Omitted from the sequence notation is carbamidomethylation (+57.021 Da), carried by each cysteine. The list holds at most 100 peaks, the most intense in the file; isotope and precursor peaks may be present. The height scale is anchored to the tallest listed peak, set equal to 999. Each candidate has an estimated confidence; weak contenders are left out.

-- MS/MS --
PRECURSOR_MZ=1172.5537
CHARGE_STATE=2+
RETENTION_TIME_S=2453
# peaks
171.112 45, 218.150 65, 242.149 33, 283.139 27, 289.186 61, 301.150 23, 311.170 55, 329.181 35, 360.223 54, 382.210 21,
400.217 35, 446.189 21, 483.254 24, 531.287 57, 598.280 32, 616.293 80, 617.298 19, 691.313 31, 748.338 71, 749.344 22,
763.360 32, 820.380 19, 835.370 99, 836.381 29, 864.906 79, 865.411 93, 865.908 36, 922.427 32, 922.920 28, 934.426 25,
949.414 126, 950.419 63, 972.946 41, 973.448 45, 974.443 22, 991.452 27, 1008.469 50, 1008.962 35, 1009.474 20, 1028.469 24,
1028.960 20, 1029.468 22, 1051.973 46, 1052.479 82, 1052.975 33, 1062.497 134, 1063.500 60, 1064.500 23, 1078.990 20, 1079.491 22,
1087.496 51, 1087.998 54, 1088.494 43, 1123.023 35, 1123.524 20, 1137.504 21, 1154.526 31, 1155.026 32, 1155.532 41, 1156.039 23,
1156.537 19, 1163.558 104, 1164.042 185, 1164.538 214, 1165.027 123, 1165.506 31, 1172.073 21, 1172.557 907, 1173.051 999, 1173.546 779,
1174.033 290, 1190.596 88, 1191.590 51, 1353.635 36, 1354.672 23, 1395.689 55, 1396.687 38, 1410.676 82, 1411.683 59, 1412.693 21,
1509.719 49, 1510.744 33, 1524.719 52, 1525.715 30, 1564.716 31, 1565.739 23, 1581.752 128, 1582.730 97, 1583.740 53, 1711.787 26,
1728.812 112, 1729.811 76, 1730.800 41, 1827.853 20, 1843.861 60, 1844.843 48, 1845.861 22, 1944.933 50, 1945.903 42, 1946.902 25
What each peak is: 171.11 [b2], 218.15 [y2], 242.15 [b3], 289.19 [y3], 301.15 [int. AASA], 311.17 [b4-H2O], 329.18 [b4], 360.22 [y4], 382.21 [b5-H2O], 400.22 [b5], 483.25 [b6-H2O], 531.29 [y6], 598.28 [b7-H2O], 616.29 [b7], 617.30 [b7 isotope], 691.31 [y7], 748.34 [y8], 749.34 [y8 isotope], 763.36 [b8], 820.38 [b9], 835.37 [y9], 836.38 [y9 isotope], 864.91 [y17^2], 865.41 [y17^2 isotope], 865.91 [y17^2 2nd isotope], 922.43 [y18^2], 934.43 [b10], 949.41 [y10], 950.42 [y10 isotope], 972.95 [y19^2], 973.45 [y19^2 isotope], 991.45 [b11], 1008.47 [y20^2], 1008.96 [y20^2 isotope], 1028.47 [b21^2], 1051.97 [y21^2], 1052.48 [y21^2 isotope], 1052.98 [y21^2 2nd isotope], 1062.50 [y11], 1063.50 [y11 isotope], 1064.50 [y11 2nd isotope], 1078.99 [y22-NH3^2], 1079.49 [y22-NH3^2 isotope], 1087.50 [y22^2], 1088.00 [y22^2 isotope], 1088.49 [y22^2 2nd isotope], 1123.02 [y23^2], 1123.52 [y23^2 isotope], 1163.56 [prec-H2O^2], 1164.04 [prec-NH3^2], 1164.54 [prec-NH3^2 isotope], 1172.56 [prec^2], 1173.05 [prec^2 isotope], 1173.55 [prec^2 2nd isotope], 1190.60 [y12], 1191.59 [y12 isotope], 1395.69 [b14], 1396.69 [b14 isotope], 1410.68 [y14], 1411.68 [y14 isotope], 1412.69 [y14 2nd isotope], 1509.72 [b15], 1524.72 [y15], 1525.72 [y15 isotope], 1564.72 [y16-NH3], 1581.75 [y16], 1711.79 [y17-NH3], 1728.81 [y17], 1729.81 [y17 isotope], 1730.80 [y17 2nd isotope]
Ranked matches:
#1 VAASATDFGNGYKLNSGCGNAAAK (99%)
Mods: only the fixed ones
Calculated mass: 2343.0914 Da
Precursor error: +0.6 ppm
Intensity explained: 83%
Species: Nasonia vitripennis
Precursor neutral mass: 2343.093 Da

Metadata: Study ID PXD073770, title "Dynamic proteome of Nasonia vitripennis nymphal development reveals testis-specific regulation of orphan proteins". Sample from Nasonia vitripennis. Digestion was done with trypsin. The spectra were recorded on Q Exactive HF.